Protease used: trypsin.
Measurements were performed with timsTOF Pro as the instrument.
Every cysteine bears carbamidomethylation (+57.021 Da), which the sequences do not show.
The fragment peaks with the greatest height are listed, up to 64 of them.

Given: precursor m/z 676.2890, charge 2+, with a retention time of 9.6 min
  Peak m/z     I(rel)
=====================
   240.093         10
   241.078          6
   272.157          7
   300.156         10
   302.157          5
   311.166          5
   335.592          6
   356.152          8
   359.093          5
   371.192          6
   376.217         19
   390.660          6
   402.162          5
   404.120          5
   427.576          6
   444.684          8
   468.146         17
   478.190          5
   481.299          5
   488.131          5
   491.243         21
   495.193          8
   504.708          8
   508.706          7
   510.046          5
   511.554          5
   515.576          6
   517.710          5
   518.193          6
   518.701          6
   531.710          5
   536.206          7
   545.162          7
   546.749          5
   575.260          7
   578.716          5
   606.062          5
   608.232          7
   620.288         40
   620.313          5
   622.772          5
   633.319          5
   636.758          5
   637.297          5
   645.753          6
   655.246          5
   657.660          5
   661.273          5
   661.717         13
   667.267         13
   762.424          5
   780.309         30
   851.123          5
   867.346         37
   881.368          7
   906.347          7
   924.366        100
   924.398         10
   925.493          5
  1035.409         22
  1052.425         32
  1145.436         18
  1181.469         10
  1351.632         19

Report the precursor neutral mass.
1350.563 Da, from (m/z − 1.00728) × 2.

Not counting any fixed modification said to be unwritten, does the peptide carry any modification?
No modifications to list.

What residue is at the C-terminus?
Lysine, i.e. K.

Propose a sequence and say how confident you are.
{"GIEQGSCEDASAK": "near certain"}

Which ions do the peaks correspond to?
- 272.157: a3
- 300.156: b3
- 371.192: int. IEQ
- 376.217: y4
- 390.660: y7²⁺
- 402.162: int. EQGS
- 491.243: y5
- 517.710: y10-H2O²⁺
- 620.288: y6
- 780.309: y7
- 867.346: y8
- 906.347: y9-H2O
- 924.366: y9
- 1035.409: y10-NH3
- 1052.425: y10
- 1181.469: y11

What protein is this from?
Antihemorrhagic factor cHLP-B-like (fetub, A0A8C9YDK9, Sander lucioperca), residues 27 to 39.

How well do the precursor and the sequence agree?
theoretical_mz=676.2934; error=-6.4 ppm.

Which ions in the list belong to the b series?
b3.